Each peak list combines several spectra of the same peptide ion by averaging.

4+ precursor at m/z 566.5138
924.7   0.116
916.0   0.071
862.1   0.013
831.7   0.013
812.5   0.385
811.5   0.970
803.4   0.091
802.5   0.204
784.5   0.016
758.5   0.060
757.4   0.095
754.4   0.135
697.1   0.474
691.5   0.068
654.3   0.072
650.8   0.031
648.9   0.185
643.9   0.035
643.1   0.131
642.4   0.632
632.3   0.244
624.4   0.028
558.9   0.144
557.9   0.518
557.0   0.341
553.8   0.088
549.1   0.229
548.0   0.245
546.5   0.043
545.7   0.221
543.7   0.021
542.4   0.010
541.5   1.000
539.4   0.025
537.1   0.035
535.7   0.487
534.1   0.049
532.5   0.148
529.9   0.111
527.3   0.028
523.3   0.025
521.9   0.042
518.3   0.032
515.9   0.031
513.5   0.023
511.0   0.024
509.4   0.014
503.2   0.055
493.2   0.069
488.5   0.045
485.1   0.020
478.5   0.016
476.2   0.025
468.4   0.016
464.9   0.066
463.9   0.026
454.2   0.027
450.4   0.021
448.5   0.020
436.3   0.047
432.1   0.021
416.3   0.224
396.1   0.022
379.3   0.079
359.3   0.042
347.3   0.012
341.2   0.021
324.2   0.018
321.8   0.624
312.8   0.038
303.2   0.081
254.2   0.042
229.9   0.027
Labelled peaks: y2+ +QR 303.2, y3+ +L 416.3, y5+ +PE 642.4, y5++ 321.8, y6+ +D 757.4, y14+++ 557.0, b2+ +RP 254.2, b3+ +S 341.2, b10++ 532.5, b12++ +AE 632.3, b15++ +END 811.5, b15+++ 541.5, b17++ +PE 924.7, y4-H2O+ 527.3, y5-H2O+ 624.4, b15-H2O++ 802.5, b13++ or b19+++ 697.1, y6+ 13C 758.5
Peptide: RPSPSAEHNSAEENDPELQR
Confidence in the match: 99%
Mods: none | Matched intensity: 55% | From protein: Epsin-1 (ent1, O74423) | Residues the ladder does not order: R1-P2, P4-A6, E7-S10, A11-E12, E13-N14, P16-E17, Q19-R20

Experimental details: The sample material stems from Schizosaccharomyces pombe. Dissociation method: CID. Low-resolution MS/MS; allow 0.5 m/z on fragment masses.